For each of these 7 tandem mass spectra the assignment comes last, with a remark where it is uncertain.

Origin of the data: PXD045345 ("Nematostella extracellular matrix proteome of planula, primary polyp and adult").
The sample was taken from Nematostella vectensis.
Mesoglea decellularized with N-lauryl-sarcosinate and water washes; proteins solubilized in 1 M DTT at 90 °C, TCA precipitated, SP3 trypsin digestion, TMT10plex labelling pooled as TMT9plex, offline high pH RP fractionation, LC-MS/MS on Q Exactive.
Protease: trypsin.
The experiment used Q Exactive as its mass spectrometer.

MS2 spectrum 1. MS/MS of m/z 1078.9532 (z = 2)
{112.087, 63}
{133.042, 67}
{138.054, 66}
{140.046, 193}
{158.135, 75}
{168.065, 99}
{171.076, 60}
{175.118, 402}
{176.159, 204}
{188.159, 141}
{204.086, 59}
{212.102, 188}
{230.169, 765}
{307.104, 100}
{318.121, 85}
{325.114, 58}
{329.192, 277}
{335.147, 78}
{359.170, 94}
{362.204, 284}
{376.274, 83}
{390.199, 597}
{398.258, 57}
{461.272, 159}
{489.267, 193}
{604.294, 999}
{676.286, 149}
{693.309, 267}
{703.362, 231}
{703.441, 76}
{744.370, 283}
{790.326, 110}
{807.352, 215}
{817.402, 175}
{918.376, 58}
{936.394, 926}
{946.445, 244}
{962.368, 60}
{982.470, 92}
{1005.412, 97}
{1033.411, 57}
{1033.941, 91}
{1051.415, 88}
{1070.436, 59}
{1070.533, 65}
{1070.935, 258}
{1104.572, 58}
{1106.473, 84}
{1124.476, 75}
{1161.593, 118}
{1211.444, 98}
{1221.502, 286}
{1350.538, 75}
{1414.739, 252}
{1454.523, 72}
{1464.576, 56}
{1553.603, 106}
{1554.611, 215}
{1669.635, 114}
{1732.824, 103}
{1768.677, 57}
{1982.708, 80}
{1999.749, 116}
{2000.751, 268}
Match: [TMT6plex]-C[Carbamidomethyl]VDVNEC[Carbamidomethyl]DENPNFC[Carbamidomethyl]R
Certainty: near certain
Fragment ions:
604.294: b3
936.394: y7
230.169: intact tag
390.199: b1
175.118: y1
1221.502: b8
362.204: a1
693.309: y5
946.445: b6
703.362: b4
807.352: y6
489.267: b2
212.102: int NP
817.402: b5
461.272: a2
676.286: y5-NH3
790.326: y6-NH3
1553.603: y12
1211.444: y9
359.170: int PNF
1051.415: y8
318.121: y2-NH3
1106.473: b7
335.147: y2
1350.538: b9
1454.523: y11
133.042: Imm-C(cam)
112.087: Imm-R-NH3
1070.436: precursor-NH3²⁺
918.376: y7-H2O
1033.411: y8-H2O
1464.576: b10

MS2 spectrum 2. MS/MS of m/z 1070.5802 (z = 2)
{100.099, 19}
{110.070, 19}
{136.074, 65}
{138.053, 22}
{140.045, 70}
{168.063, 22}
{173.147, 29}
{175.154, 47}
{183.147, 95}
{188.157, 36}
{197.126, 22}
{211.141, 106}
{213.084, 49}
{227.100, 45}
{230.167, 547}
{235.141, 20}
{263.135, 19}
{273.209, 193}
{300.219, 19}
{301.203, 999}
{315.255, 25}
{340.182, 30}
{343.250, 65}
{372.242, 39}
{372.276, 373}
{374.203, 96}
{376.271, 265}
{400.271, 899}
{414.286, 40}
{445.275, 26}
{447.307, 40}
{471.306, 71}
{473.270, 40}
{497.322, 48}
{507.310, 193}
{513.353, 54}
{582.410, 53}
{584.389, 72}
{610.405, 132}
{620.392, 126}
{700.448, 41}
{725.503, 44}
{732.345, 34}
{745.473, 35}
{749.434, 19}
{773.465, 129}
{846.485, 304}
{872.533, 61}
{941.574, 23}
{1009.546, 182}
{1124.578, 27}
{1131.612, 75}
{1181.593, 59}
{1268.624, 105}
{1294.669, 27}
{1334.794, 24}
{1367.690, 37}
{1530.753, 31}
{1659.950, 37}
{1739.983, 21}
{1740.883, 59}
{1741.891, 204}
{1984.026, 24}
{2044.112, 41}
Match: [TMT6plex]-AVPIYVSGDYPEIMK[TMT6plex]
Certainty: near certain
Fragment ions:
301.203: b1
400.271: b2
230.167: intact tag
372.276: a2
846.485: y5
376.271: y1
507.310: y2
273.209: a1
1009.546: y6
610.405: b4
773.465: b5
620.392: y3
211.141: int PI
1268.624: y9
374.203: int PIY
183.147: int PI-CO
1131.612: b9
136.074: Imm-Y
872.533: b6
1181.593: y8
1740.883: y13
582.410: a4
497.322: b3
227.100: int PE
473.270: int VPIY
1367.690: y10
745.473: a5
1530.753: y11
340.182: int PEI
1294.669: b10
1124.578: y7
197.126: int VP
235.141: int YV-CO
749.434: y4
263.135: int YV

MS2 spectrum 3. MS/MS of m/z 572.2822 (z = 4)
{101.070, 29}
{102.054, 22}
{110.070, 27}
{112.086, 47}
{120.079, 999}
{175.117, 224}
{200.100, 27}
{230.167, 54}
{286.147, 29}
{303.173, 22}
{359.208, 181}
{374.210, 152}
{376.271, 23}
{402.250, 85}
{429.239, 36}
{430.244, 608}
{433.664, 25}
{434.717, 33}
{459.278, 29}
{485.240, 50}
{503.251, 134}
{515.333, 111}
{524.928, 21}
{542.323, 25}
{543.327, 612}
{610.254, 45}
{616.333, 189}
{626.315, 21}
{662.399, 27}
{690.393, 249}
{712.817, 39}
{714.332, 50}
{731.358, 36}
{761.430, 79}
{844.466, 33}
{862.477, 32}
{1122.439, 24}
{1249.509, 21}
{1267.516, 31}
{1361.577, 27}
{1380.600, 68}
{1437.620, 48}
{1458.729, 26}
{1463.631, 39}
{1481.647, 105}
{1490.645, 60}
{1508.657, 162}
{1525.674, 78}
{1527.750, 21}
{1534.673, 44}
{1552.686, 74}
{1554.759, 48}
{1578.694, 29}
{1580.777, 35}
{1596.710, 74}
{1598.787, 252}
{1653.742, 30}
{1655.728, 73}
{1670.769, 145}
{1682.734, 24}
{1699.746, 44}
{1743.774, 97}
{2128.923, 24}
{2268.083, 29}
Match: [TMT6plex]-EAIFATLQQTANDLEAQR and a calcium ion in place of two protons (+37.947 Da), position not fixed by the fragments
Certainty: very likely
Fragment ions:
120.079: Imm-F
543.327: b3
430.244: b2
690.393: b4
175.117: y1
616.333: y5
359.208: b1
1508.657: y13-NH3
374.210: y3
1670.769: b13
503.251: y4
515.333: a3
1743.774: y15
402.250: a2
761.430: b5
1525.674: y13
1596.710: y14
230.167: intact tag
485.240: y4-H2O
112.086: Imm-R-NH3
712.817: y12²⁺
844.466: b6-H2O
862.477: b6
1653.742: b13-NH3
101.070: Imm-Q
286.147: y2-NH3
1578.694: y14-H2O
200.100: int AQ
662.399: a4
433.664: y7-NH3²⁺
303.173: y2
102.054: Imm-E

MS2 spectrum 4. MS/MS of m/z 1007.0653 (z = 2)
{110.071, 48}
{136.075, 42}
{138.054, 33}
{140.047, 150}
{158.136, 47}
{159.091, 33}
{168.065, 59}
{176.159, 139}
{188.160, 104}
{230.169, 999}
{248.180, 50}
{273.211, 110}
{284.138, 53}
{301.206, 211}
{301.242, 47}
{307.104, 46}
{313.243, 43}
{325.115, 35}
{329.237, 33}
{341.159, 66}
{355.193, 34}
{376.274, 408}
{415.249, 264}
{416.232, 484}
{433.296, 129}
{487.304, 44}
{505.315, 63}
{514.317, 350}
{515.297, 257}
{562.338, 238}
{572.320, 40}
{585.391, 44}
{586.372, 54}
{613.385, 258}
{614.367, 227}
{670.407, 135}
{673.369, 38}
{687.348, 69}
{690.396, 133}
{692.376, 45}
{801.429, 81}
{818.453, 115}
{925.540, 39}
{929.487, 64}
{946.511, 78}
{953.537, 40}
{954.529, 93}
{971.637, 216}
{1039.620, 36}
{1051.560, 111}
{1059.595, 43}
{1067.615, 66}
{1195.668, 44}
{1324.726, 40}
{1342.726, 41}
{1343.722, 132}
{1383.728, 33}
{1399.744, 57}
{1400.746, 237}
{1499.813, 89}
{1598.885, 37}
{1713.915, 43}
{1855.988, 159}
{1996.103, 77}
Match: not identified

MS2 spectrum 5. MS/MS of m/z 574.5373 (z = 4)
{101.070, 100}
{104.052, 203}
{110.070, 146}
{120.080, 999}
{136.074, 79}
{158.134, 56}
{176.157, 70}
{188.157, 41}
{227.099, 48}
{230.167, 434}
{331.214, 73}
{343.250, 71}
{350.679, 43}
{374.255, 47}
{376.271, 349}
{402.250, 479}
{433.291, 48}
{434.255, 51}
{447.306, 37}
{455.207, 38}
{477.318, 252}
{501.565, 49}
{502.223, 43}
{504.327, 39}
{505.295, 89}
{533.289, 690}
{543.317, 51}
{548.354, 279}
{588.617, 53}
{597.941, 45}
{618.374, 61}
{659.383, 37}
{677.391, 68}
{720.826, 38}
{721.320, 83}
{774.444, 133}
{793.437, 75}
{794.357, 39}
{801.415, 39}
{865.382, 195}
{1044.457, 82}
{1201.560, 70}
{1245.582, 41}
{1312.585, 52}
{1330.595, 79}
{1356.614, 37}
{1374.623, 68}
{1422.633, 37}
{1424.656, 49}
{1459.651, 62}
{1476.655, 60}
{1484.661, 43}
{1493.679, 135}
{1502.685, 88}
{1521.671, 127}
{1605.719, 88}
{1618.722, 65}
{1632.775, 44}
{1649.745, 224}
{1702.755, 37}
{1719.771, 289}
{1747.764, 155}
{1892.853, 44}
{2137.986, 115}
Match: [TMT6plex]-TAMLFQEYVGNPEATK[TMT6plex], carrying a calcium ion in place of two protons (+37.947 Da) at an undetermined site
Certainty: very likely
Fragment ions:
120.080: Imm-F
533.289: b3
402.250: b2
230.167: intact tag
376.271: y1
1719.771: a13
548.354: y3
477.318: y2
1649.745: y12
104.052: Imm-M
1747.764: b13
1493.679: a11
774.444: y5
1521.671: b11
101.070: Imm-Q
505.295: a3
1502.685: y11
136.074: Imm-Y
793.437: b5
331.214: b1
1374.623: y10
677.391: y4
1618.722: b12
227.099: int PE
374.255: a2
1484.661: y11-H2O
659.383: y4-H2O
1356.614: y10-H2O

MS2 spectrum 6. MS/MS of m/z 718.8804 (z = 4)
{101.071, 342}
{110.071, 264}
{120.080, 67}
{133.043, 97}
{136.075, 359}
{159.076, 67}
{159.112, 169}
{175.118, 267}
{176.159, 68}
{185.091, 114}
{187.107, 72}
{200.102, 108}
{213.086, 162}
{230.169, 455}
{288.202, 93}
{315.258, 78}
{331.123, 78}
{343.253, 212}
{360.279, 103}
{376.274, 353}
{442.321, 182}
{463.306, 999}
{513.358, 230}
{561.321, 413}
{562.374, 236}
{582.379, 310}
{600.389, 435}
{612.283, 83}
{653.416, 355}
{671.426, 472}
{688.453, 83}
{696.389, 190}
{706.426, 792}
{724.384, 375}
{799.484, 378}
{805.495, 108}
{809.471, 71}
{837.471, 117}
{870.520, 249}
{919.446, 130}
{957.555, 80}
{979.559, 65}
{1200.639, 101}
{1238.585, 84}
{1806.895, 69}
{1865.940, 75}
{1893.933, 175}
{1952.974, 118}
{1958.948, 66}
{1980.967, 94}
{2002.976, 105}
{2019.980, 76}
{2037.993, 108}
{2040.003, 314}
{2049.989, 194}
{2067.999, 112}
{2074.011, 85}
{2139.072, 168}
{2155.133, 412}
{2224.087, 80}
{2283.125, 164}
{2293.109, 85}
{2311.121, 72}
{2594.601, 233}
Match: [TMT6plex]-LVASAQASQDVLATAAESSVGSVSK[TMT6plex], carrying a calcium ion in place of two protons (+37.947 Da) at an undetermined site
Certainty: very likely
Fragment ions:
463.306: y2
706.426: y5
671.426: b5
230.169: intact tag
600.389: b4
799.484: b6
653.416: b5-H2O
376.274: y1
101.071: Imm-Q
2040.003: a19
582.379: b4-H2O
870.520: b7
562.374: y3
513.358: b3
343.253: b1
2049.989: b19-H2O
442.321: b2
1893.933: b17
159.112: int SV-CO
2283.125: a22
1952.974: a18
2067.999: b19
805.495: y6
200.102: int AQ
2002.976: y18
1980.967: b18
2074.011: y19
2293.109: b22-H2O
1238.585: b10
957.555: b8
2224.087: b21
315.258: a1
1865.940: a17
2311.121: b22
187.107: int SV
159.076: int AS
979.559: y8

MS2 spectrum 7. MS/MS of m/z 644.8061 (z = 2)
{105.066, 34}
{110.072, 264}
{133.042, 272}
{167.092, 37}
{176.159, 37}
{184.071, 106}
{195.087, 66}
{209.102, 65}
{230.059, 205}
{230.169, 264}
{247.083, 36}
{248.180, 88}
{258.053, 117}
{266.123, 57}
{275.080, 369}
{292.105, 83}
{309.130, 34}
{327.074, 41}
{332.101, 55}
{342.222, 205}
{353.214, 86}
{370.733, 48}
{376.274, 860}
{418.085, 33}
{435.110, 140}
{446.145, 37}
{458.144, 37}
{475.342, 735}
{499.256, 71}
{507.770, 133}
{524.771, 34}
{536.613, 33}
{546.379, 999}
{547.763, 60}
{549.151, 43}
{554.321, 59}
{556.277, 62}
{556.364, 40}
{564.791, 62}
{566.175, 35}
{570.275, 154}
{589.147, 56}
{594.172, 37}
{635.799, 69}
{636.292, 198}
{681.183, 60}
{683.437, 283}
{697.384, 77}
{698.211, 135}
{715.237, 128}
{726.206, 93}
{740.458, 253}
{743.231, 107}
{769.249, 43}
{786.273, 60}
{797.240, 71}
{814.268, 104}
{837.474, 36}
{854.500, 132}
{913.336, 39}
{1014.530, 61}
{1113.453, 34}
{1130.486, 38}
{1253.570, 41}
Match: C[Carbamidomethyl]NC[Carbamidomethyl]NGHAVK[TMT6plex]
Certainty: near certain
Fragment ions:
546.379: y3
376.274: y1
475.342: y2
275.080: b2
683.437: y4
133.042: a1
110.072: Imm-H
230.169: intact tag
740.458: y5
342.222: y4²⁺
636.292: precursor-NH3²⁺
435.110: b3
507.770: y7²⁺
854.500: y6
715.237: a6
258.053: b2-NH3
743.231: b6
814.268: b7
726.206: b6-NH3
499.256: y7-NH3²⁺
797.240: b7-NH3
635.799: precursor-H2O²⁺
195.087: int GH
209.102: int HA
556.277: y8-NH3²⁺
564.791: y8²⁺
1014.530: y7
786.273: a7
266.123: int GHA
589.147: b5-NH3
332.101: int C[Carbamidomethyl]NG
370.733: y5²⁺
549.151: b4
913.336: b8
167.092: int GH-CO
446.145: int NC[Carbamidomethyl]NG
837.474: y6-NH3
247.083: a2
309.130: int NGH
418.085: b3-NH3